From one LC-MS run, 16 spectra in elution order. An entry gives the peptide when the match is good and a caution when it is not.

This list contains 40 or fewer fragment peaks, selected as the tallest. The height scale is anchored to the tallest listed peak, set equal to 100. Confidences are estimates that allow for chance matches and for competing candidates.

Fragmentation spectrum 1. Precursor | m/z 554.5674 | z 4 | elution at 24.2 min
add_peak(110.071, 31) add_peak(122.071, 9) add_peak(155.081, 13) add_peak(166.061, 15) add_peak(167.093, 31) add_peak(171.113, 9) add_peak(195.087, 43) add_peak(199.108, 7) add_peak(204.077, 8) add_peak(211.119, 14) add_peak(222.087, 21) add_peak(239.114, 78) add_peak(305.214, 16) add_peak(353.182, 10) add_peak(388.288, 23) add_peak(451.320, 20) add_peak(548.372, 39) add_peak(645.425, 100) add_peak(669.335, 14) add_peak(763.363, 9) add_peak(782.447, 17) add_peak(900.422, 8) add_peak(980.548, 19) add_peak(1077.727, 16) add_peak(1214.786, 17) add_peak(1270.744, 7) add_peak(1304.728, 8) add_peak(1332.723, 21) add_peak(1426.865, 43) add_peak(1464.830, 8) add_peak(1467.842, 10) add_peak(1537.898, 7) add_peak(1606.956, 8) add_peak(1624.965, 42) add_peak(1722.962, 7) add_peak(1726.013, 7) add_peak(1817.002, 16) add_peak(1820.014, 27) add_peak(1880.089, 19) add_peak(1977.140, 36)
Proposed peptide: THPGPTPTPDHK(tmtpro)PPK(tmtpro), firm, 99%
Molecular formula: C88[13C]14H161N23[15N]4O27
Monoisotopic mass: 2214.2406 Da
Error: -0.1 ppm
Share of listed intensity explained: 66%
Cleavages seen: 10 of 14
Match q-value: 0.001
Neutral mass: 2214.240 Da
Order not fixed by the main ion series: T1-H2, G4-P5, P7-T8, P9-D10
Interpreted peaks:
110.071	H immonium
155.081	int. PG
171.113	int. PT-CO
199.108	int. PT
211.119	a2
239.114	b2
305.214	intact tag
353.182	int. PGPT
451.320	y1
548.372	y2
645.425	y3
782.447	int. PDHK(tmtpro)
980.548	int. PTPDHK(tmtpro)
1077.727	y4
1214.786	y5
1426.865	y7
1606.956	y9-H2O
1624.965	y9
1726.013	y10
1880.089	y12
1977.140	y13

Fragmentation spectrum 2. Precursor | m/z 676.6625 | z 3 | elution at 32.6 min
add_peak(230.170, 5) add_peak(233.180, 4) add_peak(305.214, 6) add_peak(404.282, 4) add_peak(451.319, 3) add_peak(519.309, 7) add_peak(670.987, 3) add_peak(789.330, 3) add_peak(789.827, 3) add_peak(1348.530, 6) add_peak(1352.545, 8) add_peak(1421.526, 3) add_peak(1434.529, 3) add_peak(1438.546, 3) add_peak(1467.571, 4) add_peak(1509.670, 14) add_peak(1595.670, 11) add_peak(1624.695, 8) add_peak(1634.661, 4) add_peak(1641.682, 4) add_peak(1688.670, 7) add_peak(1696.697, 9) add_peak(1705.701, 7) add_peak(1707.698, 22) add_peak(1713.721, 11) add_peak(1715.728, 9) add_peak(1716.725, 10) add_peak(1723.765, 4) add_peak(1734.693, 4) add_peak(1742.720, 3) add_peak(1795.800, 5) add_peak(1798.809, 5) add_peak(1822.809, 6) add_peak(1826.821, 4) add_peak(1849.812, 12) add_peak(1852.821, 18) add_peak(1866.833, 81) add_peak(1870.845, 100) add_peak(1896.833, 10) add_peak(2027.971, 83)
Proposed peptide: unknown
Neutral mass: 2026.966 Da

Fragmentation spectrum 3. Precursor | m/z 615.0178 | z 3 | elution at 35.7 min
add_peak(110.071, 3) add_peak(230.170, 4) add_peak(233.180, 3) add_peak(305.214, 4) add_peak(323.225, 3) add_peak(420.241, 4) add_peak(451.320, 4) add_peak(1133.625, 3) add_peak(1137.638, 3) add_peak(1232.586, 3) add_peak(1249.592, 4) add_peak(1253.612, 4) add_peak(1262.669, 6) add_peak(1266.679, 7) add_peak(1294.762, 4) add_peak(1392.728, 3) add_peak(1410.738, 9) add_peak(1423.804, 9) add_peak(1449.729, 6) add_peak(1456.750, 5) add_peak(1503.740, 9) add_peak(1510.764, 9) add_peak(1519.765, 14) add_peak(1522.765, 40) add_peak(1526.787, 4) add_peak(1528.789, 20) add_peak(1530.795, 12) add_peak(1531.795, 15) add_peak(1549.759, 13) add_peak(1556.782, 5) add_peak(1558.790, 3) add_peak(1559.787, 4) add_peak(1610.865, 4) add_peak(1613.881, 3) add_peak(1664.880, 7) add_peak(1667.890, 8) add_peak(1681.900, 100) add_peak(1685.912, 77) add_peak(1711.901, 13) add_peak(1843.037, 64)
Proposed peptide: (tmtpro)-DEYK(tmtpro)PEK(tmtpro) + a sodium ion in place of a proton (+21.982 Da) (site open), speculative, 25% / anything else, fair, 75%
Neutral mass: 1842.032 Da
Interpreted peaks:
305.214	intact tag
420.241	b1
451.320	y1
1294.762	y5
1392.728	b6
1423.804	y6
1843.037	precursor

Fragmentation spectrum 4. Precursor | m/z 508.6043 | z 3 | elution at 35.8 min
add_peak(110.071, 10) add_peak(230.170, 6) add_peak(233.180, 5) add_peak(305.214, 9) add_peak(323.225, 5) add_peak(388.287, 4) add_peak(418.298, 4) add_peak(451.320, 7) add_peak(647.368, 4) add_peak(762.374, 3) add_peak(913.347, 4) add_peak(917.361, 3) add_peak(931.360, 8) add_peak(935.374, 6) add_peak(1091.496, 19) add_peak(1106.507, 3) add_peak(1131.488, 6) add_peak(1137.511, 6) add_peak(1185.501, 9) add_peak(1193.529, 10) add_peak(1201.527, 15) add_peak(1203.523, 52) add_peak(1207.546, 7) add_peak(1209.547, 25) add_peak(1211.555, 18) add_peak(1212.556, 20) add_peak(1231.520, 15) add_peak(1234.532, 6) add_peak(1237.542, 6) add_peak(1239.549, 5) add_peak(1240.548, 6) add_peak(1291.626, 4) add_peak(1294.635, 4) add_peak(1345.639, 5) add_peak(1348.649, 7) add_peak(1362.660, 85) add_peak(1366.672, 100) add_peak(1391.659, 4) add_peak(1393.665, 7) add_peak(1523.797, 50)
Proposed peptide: no peptide assigned
Neutral mass: 1522.791 Da

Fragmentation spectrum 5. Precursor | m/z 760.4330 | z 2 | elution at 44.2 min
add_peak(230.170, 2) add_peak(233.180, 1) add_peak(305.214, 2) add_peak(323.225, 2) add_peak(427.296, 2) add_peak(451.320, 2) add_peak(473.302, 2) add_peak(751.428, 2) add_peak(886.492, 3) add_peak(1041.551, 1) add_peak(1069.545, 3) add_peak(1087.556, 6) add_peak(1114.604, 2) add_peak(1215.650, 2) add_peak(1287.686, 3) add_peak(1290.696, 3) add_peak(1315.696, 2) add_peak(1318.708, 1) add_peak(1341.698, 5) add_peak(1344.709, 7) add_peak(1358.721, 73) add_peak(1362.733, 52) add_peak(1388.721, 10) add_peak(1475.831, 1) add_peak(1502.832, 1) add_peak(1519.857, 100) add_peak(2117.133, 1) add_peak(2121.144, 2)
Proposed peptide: (tmtpro)-TVEINGEK(tmtpro), carrying a sodium ion in place of a proton (+21.982 Da) at an undetermined site, tentative, 40% / anything else, tentative, 60%
Neutral mass: 1518.851 Da
Interpreted peaks:
305.214	intact tag
451.320	y1
751.428	y4
1041.551	a7
1069.545	b7
1114.604	y7
1519.857	precursor

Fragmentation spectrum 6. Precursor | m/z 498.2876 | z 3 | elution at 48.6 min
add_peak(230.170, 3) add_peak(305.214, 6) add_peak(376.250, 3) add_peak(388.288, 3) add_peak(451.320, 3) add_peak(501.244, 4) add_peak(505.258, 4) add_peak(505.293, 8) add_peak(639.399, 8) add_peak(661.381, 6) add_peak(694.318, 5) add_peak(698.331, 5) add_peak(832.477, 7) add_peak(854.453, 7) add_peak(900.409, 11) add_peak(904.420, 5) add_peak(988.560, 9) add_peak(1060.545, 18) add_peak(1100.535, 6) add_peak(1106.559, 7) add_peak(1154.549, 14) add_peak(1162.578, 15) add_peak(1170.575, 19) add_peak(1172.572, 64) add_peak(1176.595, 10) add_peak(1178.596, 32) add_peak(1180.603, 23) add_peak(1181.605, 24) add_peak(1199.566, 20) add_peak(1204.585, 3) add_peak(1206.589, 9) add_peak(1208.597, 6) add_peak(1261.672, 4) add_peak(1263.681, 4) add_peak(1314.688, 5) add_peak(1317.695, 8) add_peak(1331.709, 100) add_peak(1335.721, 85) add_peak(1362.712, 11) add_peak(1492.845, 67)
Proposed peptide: (tmtpro)-AEVLDSTK(tmtpro) with a sodium ion in place of a proton (+21.982 Da) (unlocalised), speculative, 35% / anything else, fair, 65%
Neutral mass: 1491.841 Da
Interpreted peaks:
305.214	intact tag
376.250	b1
451.320	y1
505.293	b2
639.399	y3
854.453	b5
988.560	y6
1492.845	precursor

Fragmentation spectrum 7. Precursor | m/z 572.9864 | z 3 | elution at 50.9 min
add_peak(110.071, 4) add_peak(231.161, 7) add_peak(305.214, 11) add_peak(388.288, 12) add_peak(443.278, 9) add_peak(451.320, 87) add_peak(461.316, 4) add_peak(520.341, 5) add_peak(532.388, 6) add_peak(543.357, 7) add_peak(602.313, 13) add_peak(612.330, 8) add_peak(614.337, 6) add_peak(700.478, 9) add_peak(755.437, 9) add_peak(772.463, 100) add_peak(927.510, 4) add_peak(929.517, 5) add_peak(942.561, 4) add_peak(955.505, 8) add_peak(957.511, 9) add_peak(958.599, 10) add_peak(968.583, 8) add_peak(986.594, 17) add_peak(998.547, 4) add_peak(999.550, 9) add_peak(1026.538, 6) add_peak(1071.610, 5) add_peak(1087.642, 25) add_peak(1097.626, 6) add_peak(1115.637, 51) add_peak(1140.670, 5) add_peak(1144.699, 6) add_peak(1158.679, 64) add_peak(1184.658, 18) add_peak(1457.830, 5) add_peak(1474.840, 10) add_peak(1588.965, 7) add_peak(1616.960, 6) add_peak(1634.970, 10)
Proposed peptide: (tmtpro)-RVPDITEC(triox)K(tmtpro), good, 90%
Molecular formula: C60[13C]14H127N15[15N]4O24S
Monoisotopic mass: 1715.9373 Da
Error: +0.0 ppm
Share of listed intensity explained: 62%
Cleavages seen: 6 of 8
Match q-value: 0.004
Neutral mass: 1715.937 Da
Order not fixed by the main ion series: V2-D4
Interpreted peaks:
231.161	b1(2+)
305.214	intact tag
443.278	b5(2+)
451.320	y1
461.316	b1
532.388	a2
543.357	b2-NH3
602.313	y2
755.437	b4-NH3
772.463	b4
958.599	a6
968.583	b6-H2O
986.594	b6
1087.642	a7
1097.626	b7-H2O
1115.637	b7

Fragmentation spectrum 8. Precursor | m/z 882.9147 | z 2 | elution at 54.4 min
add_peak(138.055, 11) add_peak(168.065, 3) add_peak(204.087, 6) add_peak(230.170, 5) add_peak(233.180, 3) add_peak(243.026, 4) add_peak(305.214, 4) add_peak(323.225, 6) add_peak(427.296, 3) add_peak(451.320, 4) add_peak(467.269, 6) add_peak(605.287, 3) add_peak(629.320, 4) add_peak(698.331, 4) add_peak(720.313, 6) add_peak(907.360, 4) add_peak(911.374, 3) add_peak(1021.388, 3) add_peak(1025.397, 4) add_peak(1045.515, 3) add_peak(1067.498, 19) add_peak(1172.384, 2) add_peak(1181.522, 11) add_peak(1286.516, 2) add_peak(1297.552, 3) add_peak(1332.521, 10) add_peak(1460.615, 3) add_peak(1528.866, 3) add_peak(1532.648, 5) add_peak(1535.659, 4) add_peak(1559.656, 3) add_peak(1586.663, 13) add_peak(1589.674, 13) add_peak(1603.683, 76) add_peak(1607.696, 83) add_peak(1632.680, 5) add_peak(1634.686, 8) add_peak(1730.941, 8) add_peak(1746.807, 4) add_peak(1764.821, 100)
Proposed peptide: (tmtpro)-YDDMATC(cam)MK(tmtpro) with a sodium ion in place of a proton (+21.982 Da) (unlocalised), tentative, 40% / anything else, tentative, 60%
Neutral mass: 1763.815 Da
Interpreted peaks:
305.214	intact tag
451.320	y1
605.287	b2
720.313	b3
1045.515	y6
1297.552	y8
1764.821	precursor

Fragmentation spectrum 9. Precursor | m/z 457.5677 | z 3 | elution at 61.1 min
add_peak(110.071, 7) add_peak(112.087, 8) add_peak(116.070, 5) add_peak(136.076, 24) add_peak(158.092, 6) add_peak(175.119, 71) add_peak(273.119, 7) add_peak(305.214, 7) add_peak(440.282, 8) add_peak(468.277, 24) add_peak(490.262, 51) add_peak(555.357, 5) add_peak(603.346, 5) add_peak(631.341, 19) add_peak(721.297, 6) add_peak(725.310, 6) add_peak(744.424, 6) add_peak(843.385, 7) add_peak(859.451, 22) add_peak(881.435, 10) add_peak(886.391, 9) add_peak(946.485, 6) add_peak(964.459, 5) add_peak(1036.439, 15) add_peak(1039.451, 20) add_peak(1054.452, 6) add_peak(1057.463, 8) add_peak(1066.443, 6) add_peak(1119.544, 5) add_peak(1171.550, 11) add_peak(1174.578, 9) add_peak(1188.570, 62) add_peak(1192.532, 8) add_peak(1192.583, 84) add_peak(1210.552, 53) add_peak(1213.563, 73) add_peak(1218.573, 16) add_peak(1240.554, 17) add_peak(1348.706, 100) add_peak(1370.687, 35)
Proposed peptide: (tmtpro)-YYLDSLDR + a sodium ion in place of a proton (+21.982 Da) (site open), good, 90%
Neutral mass: 1369.681 Da
Interpreted peaks:
112.087	R-NH3 immonium
136.076	Y immonium
158.092	y1-NH3
175.119	y1
273.119	y2-NH3
305.214	intact tag
440.282	a1
468.277	b1
490.262	y4
603.346	a2
631.341	b2
744.424	b3
881.435	b4
886.391	y7-NH3
1370.687	precursor

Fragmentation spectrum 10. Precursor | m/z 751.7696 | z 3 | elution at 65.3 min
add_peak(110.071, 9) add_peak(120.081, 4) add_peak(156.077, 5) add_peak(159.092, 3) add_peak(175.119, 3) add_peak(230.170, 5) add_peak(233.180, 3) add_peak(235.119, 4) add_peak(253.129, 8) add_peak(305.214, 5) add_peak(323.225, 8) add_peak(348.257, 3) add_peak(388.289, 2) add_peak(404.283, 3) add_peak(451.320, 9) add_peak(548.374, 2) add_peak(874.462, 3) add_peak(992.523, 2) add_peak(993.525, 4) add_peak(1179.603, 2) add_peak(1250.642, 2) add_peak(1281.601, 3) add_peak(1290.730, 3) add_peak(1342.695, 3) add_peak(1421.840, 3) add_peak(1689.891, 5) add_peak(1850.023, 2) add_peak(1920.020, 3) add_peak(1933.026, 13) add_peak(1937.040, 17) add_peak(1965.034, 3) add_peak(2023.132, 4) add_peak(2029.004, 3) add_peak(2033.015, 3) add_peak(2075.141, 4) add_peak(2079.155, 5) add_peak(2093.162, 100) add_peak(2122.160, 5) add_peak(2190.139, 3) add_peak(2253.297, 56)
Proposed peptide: not identified
Neutral mass: 2252.287 Da

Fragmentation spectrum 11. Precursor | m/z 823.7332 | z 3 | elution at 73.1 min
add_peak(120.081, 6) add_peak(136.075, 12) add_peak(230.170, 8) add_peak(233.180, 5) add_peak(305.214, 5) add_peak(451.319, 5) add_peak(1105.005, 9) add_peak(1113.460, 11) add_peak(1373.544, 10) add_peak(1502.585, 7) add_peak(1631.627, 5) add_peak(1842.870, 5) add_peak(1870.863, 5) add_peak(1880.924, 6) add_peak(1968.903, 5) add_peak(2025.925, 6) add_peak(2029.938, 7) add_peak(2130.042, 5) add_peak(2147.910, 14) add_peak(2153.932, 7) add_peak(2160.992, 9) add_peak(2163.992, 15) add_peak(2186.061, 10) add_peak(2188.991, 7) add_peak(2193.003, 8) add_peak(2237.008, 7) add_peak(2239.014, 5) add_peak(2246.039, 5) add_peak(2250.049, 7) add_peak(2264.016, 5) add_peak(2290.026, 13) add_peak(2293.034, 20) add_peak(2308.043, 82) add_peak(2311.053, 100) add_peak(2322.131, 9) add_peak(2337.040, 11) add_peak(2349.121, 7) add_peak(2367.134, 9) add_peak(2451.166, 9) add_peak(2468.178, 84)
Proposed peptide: (tmtpro)-TK(tmtpro)EEMENANFGFTGYT and a sodium ion in place of a proton (+21.982 Da), position not fixed by the fragments, tentative, 40% / anything else, tentative, 60%
Neutral mass: 2468.178 Da
Interpreted peaks:
120.081	F immonium
136.075	Y immonium
305.214	intact tag
1373.544	y12
1502.585	y13
1631.627	y14
2130.042	b13

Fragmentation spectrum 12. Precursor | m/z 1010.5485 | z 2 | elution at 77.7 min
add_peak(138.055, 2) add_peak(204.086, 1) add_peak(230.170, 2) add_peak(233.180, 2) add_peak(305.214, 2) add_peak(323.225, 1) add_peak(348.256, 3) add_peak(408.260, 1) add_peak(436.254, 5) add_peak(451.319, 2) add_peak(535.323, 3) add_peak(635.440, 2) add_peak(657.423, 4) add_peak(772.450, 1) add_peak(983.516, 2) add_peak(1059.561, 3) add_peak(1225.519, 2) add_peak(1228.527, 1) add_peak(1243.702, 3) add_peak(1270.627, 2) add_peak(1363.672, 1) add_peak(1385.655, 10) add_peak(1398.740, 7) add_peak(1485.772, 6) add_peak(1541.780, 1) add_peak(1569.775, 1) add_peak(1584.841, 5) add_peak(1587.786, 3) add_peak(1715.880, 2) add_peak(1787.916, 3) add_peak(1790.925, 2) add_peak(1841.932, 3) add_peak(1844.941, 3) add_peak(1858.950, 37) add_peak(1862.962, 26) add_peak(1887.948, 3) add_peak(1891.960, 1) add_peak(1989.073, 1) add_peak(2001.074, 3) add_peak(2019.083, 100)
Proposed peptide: (tmtpro)-MVSPIESAEDLAK(tmtpro) with a sodium ion in place of a proton (+21.982 Da); the site is not settled, good, 90%
Neutral mass: 2019.082 Da
Interpreted peaks:
305.214	intact tag
408.260	a1
436.254	b1
451.319	y1
535.323	b2
635.440	y3
1059.561	y7
1270.627	b9
1385.655	b10
1398.740	y10
1485.772	y11
1541.780	a12
1569.775	b12
1584.841	y12

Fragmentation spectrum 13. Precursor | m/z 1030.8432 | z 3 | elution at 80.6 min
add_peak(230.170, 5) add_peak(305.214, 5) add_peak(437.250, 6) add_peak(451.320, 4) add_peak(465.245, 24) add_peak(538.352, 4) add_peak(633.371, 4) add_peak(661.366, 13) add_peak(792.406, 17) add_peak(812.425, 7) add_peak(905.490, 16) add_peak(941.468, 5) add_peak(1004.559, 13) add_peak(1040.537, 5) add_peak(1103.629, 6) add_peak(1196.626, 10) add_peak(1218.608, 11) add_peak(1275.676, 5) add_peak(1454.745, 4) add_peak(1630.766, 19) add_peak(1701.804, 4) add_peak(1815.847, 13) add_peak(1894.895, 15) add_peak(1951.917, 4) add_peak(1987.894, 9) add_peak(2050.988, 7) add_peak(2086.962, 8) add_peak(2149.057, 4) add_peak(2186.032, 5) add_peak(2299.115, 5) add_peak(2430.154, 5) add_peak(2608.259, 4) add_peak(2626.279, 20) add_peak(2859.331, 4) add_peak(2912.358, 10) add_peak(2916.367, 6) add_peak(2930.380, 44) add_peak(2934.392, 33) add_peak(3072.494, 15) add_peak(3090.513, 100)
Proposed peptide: (tmtpro)-C(cam)PVMLVVGDNAPAEDGVVEC(cam)NSK(tmtpro), carrying a sodium ion in place of a proton (+21.982 Da) at an undetermined site, good, 90%
Neutral mass: 3089.508 Da
Interpreted peaks:
305.214	intact tag
437.250	a1
451.320	y1
465.245	b1
538.352	y2
633.371	a3
661.366	b3
792.406	b4
812.425	y4
905.490	b5
941.468	y5
1004.559	b6
1040.537	y6
1103.629	b7
1196.626	y8
1275.676	b9
1630.766	y12
1701.804	y13
1815.847	y14
1894.895	b15
1951.917	b16
1987.894	y16
2050.988	b17
2086.962	y17
2186.032	y18
2299.115	y19
2430.154	y20
2608.259	y22-H2O
2626.279	y22
3090.513	precursor

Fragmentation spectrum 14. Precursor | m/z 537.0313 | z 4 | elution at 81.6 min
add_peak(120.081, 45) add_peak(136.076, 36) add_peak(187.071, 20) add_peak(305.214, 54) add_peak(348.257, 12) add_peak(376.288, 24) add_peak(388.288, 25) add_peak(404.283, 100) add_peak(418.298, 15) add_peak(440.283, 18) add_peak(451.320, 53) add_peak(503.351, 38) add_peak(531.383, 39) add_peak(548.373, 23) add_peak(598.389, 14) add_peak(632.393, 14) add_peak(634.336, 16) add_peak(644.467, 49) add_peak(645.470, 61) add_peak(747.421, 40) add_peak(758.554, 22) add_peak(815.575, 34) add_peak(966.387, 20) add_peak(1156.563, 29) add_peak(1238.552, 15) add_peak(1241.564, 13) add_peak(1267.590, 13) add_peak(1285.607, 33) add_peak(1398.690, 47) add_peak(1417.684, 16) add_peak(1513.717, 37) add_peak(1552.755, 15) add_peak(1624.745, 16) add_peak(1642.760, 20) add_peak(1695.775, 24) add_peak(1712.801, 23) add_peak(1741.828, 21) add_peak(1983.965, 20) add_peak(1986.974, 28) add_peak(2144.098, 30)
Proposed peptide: (tmtpro)-VVEDIEYLNYNK(tmtpro) plus a calcium ion in place of two protons (+37.947 Da), site not determined, good, 90%
Neutral mass: 2144.096 Da
Interpreted peaks:
136.076	Y immonium
305.214	intact tag
376.288	a1
404.283	b1
451.320	y1
503.351	b2
632.393	b3
747.421	b4
1267.590	y7-H2O
1285.607	y7
1398.690	y8
1417.684	b9
1513.717	y9
1624.745	y10-H2O
1642.760	y10
1741.828	y11

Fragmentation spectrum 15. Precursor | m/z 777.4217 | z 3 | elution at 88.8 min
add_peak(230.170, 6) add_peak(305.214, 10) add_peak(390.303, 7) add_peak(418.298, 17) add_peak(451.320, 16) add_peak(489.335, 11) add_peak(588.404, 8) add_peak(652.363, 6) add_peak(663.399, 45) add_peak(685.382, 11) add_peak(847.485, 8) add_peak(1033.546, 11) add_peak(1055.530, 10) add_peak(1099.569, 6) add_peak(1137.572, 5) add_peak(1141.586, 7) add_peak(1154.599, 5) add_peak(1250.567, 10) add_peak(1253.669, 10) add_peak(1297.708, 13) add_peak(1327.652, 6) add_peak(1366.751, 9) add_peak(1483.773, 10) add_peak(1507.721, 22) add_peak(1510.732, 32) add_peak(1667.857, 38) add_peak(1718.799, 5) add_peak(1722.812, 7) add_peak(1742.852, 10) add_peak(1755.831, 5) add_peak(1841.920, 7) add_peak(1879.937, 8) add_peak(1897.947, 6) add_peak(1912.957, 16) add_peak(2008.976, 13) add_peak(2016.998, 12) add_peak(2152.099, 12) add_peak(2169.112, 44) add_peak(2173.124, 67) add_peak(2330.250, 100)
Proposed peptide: no confident match
Neutral mass: 2329.243 Da

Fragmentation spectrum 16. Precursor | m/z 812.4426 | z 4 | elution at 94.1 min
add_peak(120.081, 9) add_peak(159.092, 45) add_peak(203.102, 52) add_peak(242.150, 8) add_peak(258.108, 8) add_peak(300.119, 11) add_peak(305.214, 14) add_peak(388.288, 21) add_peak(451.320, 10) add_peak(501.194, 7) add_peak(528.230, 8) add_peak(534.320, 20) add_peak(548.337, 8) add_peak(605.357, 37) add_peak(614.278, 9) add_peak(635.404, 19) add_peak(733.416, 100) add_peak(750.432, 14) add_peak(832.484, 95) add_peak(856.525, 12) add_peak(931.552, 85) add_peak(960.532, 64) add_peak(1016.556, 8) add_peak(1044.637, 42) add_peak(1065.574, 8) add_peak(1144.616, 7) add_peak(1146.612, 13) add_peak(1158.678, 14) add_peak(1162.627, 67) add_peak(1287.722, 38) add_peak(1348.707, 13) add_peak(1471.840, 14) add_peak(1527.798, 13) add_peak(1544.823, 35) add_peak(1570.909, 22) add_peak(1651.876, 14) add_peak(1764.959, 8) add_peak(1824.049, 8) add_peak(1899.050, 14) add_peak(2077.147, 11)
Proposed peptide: (tmtpro)-TAGAQVVLNEQELQLWPSDLDK(tmtpro)PS, firm, 99%
Molecular formula: C132[13C]14H234N32[15N]4O46
Monoisotopic mass: 3245.7429 Da
Error: -0.5 ppm
Share of listed intensity explained: 84%
Cleavages seen: 15 of 23
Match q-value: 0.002
Neutral mass: 3245.741 Da
Order not fixed by the main ion series: T1-G3, Q11-E12, L13-L15, S18-L20, P23-S24
Interpreted peaks:
159.092	W immonium
203.102	y2
242.150	int. LQ
258.108	int. EQ
300.119	int. PSD
305.214	intact tag
501.194	int. NEQE
528.230	int. PSDLD
534.320	b3
548.337	int. DK(tmtpro)
605.357	b4
635.404	y3
733.416	b5
750.432	y4
832.484	b6
931.552	b7
960.532	y6-H2O
1044.637	b8
1065.574	y7
1144.616	y8-H2O
1158.678	b9
1162.627	y8
1287.722	b10
1348.707	y9
1527.798	b12-NH3
1544.823	b12
1899.050	b15

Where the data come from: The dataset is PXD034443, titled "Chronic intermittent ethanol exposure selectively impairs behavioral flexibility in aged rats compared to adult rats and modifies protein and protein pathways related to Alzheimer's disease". Source organism: Rattus norvegicus. The sample: material: hippocampus; time: aged (70 weeks old at start); tmt mix: ethanol gavage and water gavage rats; fraction: 23. Cleaved with trypsin. The data come from Q Exactive HF.